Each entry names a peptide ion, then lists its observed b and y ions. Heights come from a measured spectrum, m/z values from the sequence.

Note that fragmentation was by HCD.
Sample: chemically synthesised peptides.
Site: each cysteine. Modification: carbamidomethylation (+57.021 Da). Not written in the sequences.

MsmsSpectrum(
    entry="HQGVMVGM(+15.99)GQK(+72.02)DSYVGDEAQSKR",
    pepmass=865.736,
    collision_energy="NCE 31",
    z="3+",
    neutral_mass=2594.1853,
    peak_list={175.12: (38, "y1"), 266.12: (34, "b2"), 303.21: (3, "y2"), 323.15: (3, "b3"), 355.18: (7, "b7++"), 359.70: (12, "y6++"), 390.25: (10, "y3"), 417.21: (5, "y7++"), 422.21: (24, "b4"), 428.69: (2, "b8++"), 445.72: (21, "y8++"), 495.25: (28, "y9++"), 518.30: (9, "y4"), 553.26: (26, "b5"), 576.79: (3, "y10++"), 589.34: (21, "y5"), 620.30: (15, "y11++"), 621.29: (13, "b11++"), 652.32: (35, "b6"), 677.82: (5, "y12++"), 678.81: (2, "b12++"), 709.35: (22, "b7"), 718.38: (23, "y6"), 777.87: (5, "y13++"), 833.41: (15, "y7"), 856.38: (18, "b8"), 870.41: (1, "y15++"), 890.43: (100, "y8"), 913.40: (3, "b9"), 939.41: (1, "b17++"), 943.93: (5, "y16++"), 972.44: (10, "y17++"), 989.50: (36, "y9"), 1021.98: (6, "y18++"), 1041.46: (17, "b10"), 1087.50: (7, "y19++"), 1152.56: (18, "y10"), 1165.54: (8, "y21++"), 1229.57: (2, "y22++"), 1239.60: (18, "y11"), 1241.58: (10, "b11"), 1354.62: (17, "y12"), 1356.60: (10, "b12"), 1443.64: (4, "b13"), 1554.74: (6, "y13"), 1606.70: (1, "b14"), 1682.80: (1, "y14"), 1705.77: (1, "b15"), 1739.82: (2, "y15")}
)

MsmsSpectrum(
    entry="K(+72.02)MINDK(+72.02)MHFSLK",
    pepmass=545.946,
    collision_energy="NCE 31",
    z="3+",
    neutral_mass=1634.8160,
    peak_list={147.11: (100, "y1"), 260.20: (40, "y2"), 280.15: (1, "b4++"), 332.16: (63, "b2"), 347.23: (30, "y3"), 381.70: (2, "y6++"), 437.72: (2, "b6++"), 445.25: (34, "b3"), 481.76: (5, "y7++"), 494.30: (38, "y4"), 539.27: (20, "y8++"), 559.29: (9, "b4"), 571.77: (11, "b8++"), 596.29: (85, "y9++"), 631.36: (42, "y5"), 645.30: (6, "b9++"), 652.84: (85, "y10++"), 674.32: (22, "b5"), 688.82: (15, "b10++"), 718.36: (21, "y11++"), 762.40: (34, "y6"), 874.43: (4, "b6"), 962.51: (23, "y7"), 1005.47: (4, "b7"), 1077.54: (23, "y8"), 1191.58: (47, "y9"), 1289.60: (1, "b9"), 1304.67: (3, "y10")}
)

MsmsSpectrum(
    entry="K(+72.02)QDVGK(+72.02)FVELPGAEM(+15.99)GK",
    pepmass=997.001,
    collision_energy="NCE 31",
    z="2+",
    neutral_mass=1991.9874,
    peak_list={147.11: (16, "y1"), 204.13: (4, "y2"), 329.18: (42, "b2"), 351.17: (18, "y3"), 444.21: (73, "b3"), 474.23: (3, "y9++"), 480.21: (7, "y4"), 543.28: (12, "b4"), 551.25: (4, "y5"), 600.30: (7, "b5"), 608.27: (9, "y6"), 697.36: (1, "y12++"), 705.32: (100, "y7"), 725.87: (1, "y13++"), 757.40: (2, "b13++"), 775.40: (1, "y14++"), 800.41: (8, "b6"), 818.41: (32, "y8"), 895.44: (1, "b15++"), 947.45: (8, "y9"), 947.48: (2, "b7"), 1046.52: (11, "y10"), 1193.59: (9, "y11"), 1288.68: (4, "b10"), 1393.70: (1, "y12"), 1442.75: (1, "b12"), 1450.72: (13, "y13"), 1664.82: (3, "y15")}
)

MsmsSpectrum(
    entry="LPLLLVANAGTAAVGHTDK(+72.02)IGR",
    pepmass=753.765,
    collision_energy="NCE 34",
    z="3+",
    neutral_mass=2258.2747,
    peak_list={175.12: (47, "y1"), 211.14: (76, "b2"), 232.14: (13, "y2"), 324.23: (100, "b3"), 345.22: (6, "y3"), 437.31: (58, "b4"), 449.74: (10, "y7++"), 478.25: (6, "y8++"), 527.79: (5, "y9++"), 545.34: (22, "y4"), 550.40: (17, "b5"), 563.30: (3, "y10++"), 598.82: (7, "y11++"), 649.35: (3, "y12++"), 649.46: (9, "b6"), 660.37: (10, "y5"), 677.86: (13, "y13++"), 713.38: (14, "y14++"), 720.50: (3, "b7"), 761.42: (26, "y6"), 770.40: (20, "y15++"), 805.92: (43, "y16++"), 855.45: (25, "y17++"), 898.47: (22, "y7"), 905.58: (4, "b9"), 911.99: (18, "y18++"), 955.50: (100, "y8"), 968.53: (7, "y19++"), 1025.08: (6, "y20++"), 1054.56: (38, "y9"), 1125.60: (43, "y10"), 1196.64: (26, "y11"), 1297.69: (14, "y12"), 1354.71: (37, "y13"), 1425.74: (15, "y14"), 1539.79: (9, "y15"), 1610.82: (10, "y16")}
)

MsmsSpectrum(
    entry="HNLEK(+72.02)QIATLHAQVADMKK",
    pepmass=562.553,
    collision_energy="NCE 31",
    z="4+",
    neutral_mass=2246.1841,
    peak_list={147.11: (66, "y1"), 252.11: (25, "b2"), 275.21: (14, "y2"), 347.68: (50, "b5++"), 365.19: (32, "b3"), 406.25: (20, "y3"), 410.22: (7, "y7++"), 411.71: (19, "b6++"), 438.24: (4, "y12+++"), 445.74: (3, "y8++"), 468.25: (8, "b7++"), 494.24: (64, "b4"), 514.27: (37, "y9++"), 521.28: (8, "y4"), 554.29: (44, "b9++"), 570.81: (14, "y10++"), 576.31: (1, "b15+++"), 621.34: (35, "y11++"), 656.86: (100, "y12++"), 694.35: (41, "b5"), 713.40: (47, "y13++"), 778.91: (3, "b13++"), 819.44: (4, "y7"), 822.41: (57, "b6"), 828.45: (2, "b14++"), 890.48: (23, "y8"), 935.49: (1, "b7"), 1006.53: (2, "b8"), 1027.54: (13, "y9"), 1241.67: (1, "y11"), 1312.70: (1, "y12")}
)

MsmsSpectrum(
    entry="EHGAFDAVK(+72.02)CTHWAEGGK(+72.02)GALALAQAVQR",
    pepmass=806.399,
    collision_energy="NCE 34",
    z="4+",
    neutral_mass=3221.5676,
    peak_list={175.12: (22, "y1"), 198.09: (1, "b4++"), 267.11: (25, "b2"), 303.18: (11, "y2"), 324.13: (7, "b3"), 343.17: (2, "b9+++"), 393.24: (3, "y7++"), 395.17: (9, "b4"), 402.25: (17, "y3"), 428.75: (1, "y8++"), 471.27: (1, "y14+++"), 473.28: (26, "y4"), 514.25: (2, "b9++"), 542.24: (5, "b5"), 601.34: (48, "y5"), 657.26: (6, "b6"), 672.38: (100, "y6"), 709.32: (2, "b18+++"), 728.30: (9, "b7"), 728.33: (1, "b19+++"), 785.46: (75, "y7"), 827.37: (14, "b8"), 856.50: (80, "y8"), 934.90: (12, "b16++"), 943.48: (2, "y25+++"), 963.42: (5, "b17++"), 969.58: (28, "y9"), 1027.48: (8, "b9"), 1040.62: (4, "y10"), 1091.98: (9, "b19++"), 1097.64: (11, "y11"), 1184.04: (2, "b21++")}
)

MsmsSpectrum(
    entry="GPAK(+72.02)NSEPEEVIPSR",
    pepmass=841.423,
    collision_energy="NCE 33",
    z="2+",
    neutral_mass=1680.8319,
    peak_list={155.08: (11, "b2"), 175.12: (31, "y1"), 226.12: (11, "b3"), 262.15: (2, "y2"), 359.20: (74, "y3"), 426.23: (19, "b4"), 472.29: (20, "y4"), 540.28: (3, "b5"), 571.36: (7, "y5"), 700.40: (7, "y6"), 756.35: (7, "b7"), 829.44: (2, "y7"), 926.49: (100, "y8"), 1055.54: (20, "y9"), 1142.57: (41, "y10"), 1256.61: (64, "y11"), 1323.64: (3, "b12"), 1456.73: (11, "y12"), 1527.76: (10, "y13")}
)

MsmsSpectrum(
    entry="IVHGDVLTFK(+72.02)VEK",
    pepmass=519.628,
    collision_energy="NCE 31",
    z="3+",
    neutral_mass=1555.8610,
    peak_list={147.11: (94, "y1"), 213.16: (6, "b2"), 261.64: (10, "b5++"), 276.16: (22, "y2"), 350.22: (12, "b3"), 361.71: (18, "y5++"), 375.22: (20, "y3"), 407.24: (5, "b4"), 418.24: (7, "b8++"), 468.77: (2, "y7++"), 522.27: (100, "b5"), 575.34: (25, "y4"), 621.34: (58, "b6"), 722.40: (47, "y12++"), 722.41: (47, "y5"), 734.42: (24, "b7"), 823.46: (56, "y6"), 835.47: (11, "b8"), 936.54: (9, "y7"), 1182.65: (4, "b10")}
)

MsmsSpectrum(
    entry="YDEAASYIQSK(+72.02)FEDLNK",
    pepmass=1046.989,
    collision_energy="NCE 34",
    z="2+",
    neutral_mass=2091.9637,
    peak_list={147.11: (11, "y1"), 261.16: (42, "y2"), 279.10: (100, "b2"), 374.24: (23, "y3"), 408.14: (57, "b3"), 479.18: (36, "b4"), 489.27: (40, "y4"), 550.21: (10, "b5"), 618.31: (34, "y5"), 637.25: (10, "b6"), 765.38: (57, "y6"), 800.31: (4, "b7"), 913.39: (3, "b8"), 965.49: (23, "y7"), 1052.53: (59, "y8"), 1180.58: (40, "y9"), 1293.67: (45, "y10"), 1456.73: (25, "y11"), 1543.76: (38, "y12"), 1614.80: (13, "y13"), 1685.84: (5, "y14")}
)

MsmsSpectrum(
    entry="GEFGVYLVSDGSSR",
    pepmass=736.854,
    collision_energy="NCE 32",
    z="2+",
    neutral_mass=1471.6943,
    peak_list={175.12: (100, "y1"), 187.07: (22, "b2"), 262.15: (5, "y2"), 334.14: (15, "b3"), 349.18: (4, "y3"), 354.17: (1, "y7++"), 391.16: (17, "b4"), 406.20: (31, "y4"), 490.23: (9, "b5"), 521.23: (8, "y5"), 570.29: (1, "y11++"), 608.26: (46, "y6"), 707.33: (58, "y7"), 708.34: (39, "y13++"), 820.42: (23, "y8"), 952.48: (1, "b9"), 983.48: (38, "y9"), 1082.55: (1, "y10"), 1139.57: (4, "y11"), 1286.64: (1, "y12")}
)

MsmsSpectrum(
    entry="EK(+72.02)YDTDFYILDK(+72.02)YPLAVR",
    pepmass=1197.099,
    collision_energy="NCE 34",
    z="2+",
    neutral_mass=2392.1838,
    peak_list={175.12: (41, "y1"), 274.19: (6, "y2"), 330.17: (41, "b2"), 345.22: (14, "y3"), 493.23: (12, "b3"), 555.36: (75, "y5"), 608.26: (5, "b4"), 718.42: (39, "y6"), 918.54: (75, "y7"), 971.40: (6, "b7"), 1033.57: (57, "y8"), 1146.65: (100, "y9"), 1259.74: (59, "y10"), 1422.80: (52, "y11"), 1569.87: (30, "y12"), 1684.89: (24, "y13"), 1785.94: (8, "y14"), 1900.97: (9, "y15")}
)